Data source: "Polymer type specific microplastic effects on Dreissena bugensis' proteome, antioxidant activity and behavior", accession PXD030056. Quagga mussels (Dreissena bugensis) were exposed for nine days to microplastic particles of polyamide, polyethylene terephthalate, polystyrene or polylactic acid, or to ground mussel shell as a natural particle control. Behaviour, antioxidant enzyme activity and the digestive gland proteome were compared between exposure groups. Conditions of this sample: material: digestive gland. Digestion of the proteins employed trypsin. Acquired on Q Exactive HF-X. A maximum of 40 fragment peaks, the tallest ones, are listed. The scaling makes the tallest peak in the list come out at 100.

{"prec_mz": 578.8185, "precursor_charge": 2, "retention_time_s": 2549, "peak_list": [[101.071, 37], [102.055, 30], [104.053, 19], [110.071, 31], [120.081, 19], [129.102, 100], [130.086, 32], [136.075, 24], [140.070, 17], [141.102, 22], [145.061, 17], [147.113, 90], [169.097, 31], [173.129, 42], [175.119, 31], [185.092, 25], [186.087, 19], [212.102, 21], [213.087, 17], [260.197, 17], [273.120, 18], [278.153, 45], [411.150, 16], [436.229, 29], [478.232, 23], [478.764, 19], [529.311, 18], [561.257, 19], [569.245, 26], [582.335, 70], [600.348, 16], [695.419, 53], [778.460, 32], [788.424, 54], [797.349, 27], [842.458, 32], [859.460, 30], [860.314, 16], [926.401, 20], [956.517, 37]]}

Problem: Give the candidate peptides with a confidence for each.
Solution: TVPASTAGPTVR, 99%

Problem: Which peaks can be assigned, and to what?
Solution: a2 (173.129), y1 (175.119), y10^2 (478.764), y5 (529.311), y6-H2O (582.335), y6 (600.348), y8 (788.424), y9 (859.460), y10 (956.517)

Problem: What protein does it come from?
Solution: LsmAD domain-containing protein (DPMN_015578, A0A9D4NBT5, Dreissena polymorpha), residues 138 to 149.

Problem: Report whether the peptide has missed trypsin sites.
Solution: Count: 0.